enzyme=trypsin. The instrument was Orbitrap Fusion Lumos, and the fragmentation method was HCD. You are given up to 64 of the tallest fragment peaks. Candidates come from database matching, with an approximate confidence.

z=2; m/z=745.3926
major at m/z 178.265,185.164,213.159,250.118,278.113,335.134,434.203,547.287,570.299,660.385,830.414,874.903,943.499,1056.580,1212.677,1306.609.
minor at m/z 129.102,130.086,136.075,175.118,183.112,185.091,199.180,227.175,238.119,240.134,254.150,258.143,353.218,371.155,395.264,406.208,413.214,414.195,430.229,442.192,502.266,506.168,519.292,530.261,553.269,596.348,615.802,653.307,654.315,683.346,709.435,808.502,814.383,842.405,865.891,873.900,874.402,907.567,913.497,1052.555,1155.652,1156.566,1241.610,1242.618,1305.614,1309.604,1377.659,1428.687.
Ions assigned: [(175.118, "y1 +R"), (570.299, "y5"), (830.414, "y7 +PY"), (943.499, "y8 +I"), (1056.580, "y9 +I"), (1155.652, "y10 +V"), (1212.677, "y11 +G"), (278.113, "b2 +NY"), (335.134, "b3 +G"), (434.203, "b4 +V"), (547.287, "b5 +I"), (553.269, "y5-NH3"), (530.261, "b5-NH3"), (250.118, "a2"), (406.208, "a4"), (519.292, "a5"), (185.091, "PS internal"), (185.164, "VI-CO internal"), (199.180, "II-CO internal"), (213.159, "VI internal"), (227.175, "II internal"), (136.075, "immonium Y")]
Ranking:
- NYGVIIPYPPSNR [99%]
Modifications: none
Chemical formula: C69H104N18O19
Calculated mass: 1488.7725 Da
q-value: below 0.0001
Protein match: Cytoplasmic FMR1-interacting protein (CYFIP2, A0A096N9L4)
Location: 757-769
Stretches of unproven order: N1-Y2, P7-Y8, P9-N12